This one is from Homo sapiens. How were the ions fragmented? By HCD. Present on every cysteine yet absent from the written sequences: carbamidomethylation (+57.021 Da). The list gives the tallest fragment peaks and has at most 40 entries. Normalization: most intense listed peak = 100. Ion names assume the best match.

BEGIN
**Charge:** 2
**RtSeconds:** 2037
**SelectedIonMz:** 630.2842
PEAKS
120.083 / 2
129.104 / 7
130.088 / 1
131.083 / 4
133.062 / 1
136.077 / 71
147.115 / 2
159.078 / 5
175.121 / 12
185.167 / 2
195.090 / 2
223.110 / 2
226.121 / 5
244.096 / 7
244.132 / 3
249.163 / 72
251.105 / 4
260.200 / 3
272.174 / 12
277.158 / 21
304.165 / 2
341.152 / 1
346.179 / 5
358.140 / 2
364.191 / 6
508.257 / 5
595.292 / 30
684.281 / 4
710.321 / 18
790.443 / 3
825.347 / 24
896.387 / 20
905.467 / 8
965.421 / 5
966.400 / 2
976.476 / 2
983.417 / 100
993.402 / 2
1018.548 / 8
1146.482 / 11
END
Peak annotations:
- 120.08: imm F
- 131.08: internal SA-CO
- 136.08: imm Y
- 159.08: internal SA
- 175.12: y1
- 223.11: internal YS-CO
- 249.16: a2
- 251.11: internal YS
- 277.16: b2
- 304.17: y2
- 346.18: b3-H2O
- 364.19: b3
- 508.26: y4
- 595.29: y5
- 710.32: y6
- 825.35: y7
- 896.39: y8
- 966.40: y9-NH3
- 983.42: y9
- 1146.48: y10
Best match: LYSADDSGFER (prob. 0.99)
Modified residues: none | Molecular formula: C54H78N14O21 | Monoisotopic mass: 1258.5466 Da | Precursor mass error: +5.8 ppm | Bonds covered: 9 of 10 | Protein: Interleukin-17 receptor C (IL17RC, Q8NAC3) | Protein's organism: Homo sapiens | Order not shown by the fragments: G8-F9